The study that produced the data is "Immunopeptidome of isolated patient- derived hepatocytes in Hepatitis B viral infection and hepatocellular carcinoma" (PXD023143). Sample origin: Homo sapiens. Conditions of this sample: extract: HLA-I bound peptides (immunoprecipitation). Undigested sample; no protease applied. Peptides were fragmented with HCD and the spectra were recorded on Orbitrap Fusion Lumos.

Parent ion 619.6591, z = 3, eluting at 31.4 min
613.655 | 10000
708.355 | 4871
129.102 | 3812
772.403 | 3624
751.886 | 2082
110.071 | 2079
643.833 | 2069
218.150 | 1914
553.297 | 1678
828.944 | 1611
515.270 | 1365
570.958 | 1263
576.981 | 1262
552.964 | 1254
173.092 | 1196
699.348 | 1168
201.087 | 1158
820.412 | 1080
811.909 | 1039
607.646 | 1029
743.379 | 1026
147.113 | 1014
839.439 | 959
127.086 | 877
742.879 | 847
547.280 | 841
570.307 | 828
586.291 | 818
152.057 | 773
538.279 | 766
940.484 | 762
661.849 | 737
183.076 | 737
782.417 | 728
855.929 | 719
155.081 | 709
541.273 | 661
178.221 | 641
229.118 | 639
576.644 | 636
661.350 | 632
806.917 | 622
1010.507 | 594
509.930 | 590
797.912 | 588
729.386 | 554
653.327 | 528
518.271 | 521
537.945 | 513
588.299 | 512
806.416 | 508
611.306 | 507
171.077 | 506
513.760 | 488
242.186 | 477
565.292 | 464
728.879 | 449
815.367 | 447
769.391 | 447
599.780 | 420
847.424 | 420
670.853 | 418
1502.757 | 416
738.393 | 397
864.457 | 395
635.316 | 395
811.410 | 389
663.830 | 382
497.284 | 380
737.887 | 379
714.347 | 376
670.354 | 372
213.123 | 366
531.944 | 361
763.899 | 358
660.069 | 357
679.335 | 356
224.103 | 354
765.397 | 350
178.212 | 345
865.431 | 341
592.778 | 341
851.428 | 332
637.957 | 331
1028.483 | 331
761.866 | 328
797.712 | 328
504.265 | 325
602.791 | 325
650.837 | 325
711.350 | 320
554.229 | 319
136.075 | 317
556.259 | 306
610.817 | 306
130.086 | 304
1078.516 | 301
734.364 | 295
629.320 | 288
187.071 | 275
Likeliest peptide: EALKENGGARLAEYHAK
P(correct): 99%
Chemical formula: C80H129N25O26
Monoisotopic mass: 1855.9541 Da
Error: +0.8 ppm
Bond coverage: 10 of 16
Protein match: Apolipoprotein A-I (APOA1, P02647)
Position in protein: 203-219
Taxon: Homo sapiens
Measured neutral mass: 1855.955 Da
Fragment matches:
613.655 → precursor-H2O^3
708.355 → y13^2
129.102 → y1-H2O
772.403 → y14^2
751.886 → b14^2
110.071 → imm. H
643.833 → y12^2
218.150 → y2
553.297 → b5-H2O
828.944 → y15^2
515.270 → y14^3
576.981 → y16^3 13C
552.964 → y15^3
173.092 → a2
699.348 → y13-H2O^2
201.087 → b2
820.412 → b15^2
743.379 → b14-H2O^2 13C
147.113 → y1
742.879 → b14-H2O^2
570.307 → b11^2
661.849 → b13-H2O^2 13C
183.076 → b2-H2O
855.929 → b16^2
576.644 → y16^3
661.350 → b13-H2O^2
518.271 → y4
242.186 → int(LK)
847.424 → b16-NH3^2
670.853 → b13^2 13C
1502.757 → b14
864.457 → y16^2
635.316 → y12-NH3^2
811.410 → b15-H2O^2
670.354 → b13^2
213.123 → b4-NH3^2
136.075 → imm. Y
130.086 → y1-NH3